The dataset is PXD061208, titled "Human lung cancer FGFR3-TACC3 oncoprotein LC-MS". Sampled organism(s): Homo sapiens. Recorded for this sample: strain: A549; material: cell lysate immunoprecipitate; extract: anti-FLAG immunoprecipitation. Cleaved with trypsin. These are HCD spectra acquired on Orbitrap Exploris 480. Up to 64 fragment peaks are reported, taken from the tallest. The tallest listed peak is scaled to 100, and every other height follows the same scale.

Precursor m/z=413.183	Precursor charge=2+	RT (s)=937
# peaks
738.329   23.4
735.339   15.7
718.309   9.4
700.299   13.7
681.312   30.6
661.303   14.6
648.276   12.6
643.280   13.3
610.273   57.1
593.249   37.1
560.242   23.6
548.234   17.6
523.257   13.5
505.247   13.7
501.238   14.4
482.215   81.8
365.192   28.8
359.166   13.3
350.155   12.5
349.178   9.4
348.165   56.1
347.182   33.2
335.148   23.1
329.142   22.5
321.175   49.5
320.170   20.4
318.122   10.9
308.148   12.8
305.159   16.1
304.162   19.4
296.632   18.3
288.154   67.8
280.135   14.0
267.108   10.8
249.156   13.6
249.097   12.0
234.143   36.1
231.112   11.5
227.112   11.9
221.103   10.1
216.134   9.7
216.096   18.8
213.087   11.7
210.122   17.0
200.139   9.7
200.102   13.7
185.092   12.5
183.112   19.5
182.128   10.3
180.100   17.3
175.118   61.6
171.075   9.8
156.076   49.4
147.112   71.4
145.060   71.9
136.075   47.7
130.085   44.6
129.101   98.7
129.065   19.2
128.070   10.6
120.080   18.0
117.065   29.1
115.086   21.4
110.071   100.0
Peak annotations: y3 (482.215), b2 (145.060), y1 (175.118), y4 (610.273), y4-NH3 (593.249), y5 (681.312), a2 (117.065), y6 (738.329), y2 (335.148), b3 (216.096), imm F (120.080), y2-NH3 (318.122)
Call: SGAQFC[Carbamidomethyl]R - near certain, 99%
Chemical formula: C33H52N12O11S | Theoretical neutral mass: 824.3599 Da | Explained intensity: 27% | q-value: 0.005 | Protein match: Isoform 2 of DNA-3-methyladenine glycosylase (MPG, P29372-2) | Protein's organism: Homo sapiens | Measured neutral mass: 824.351 Da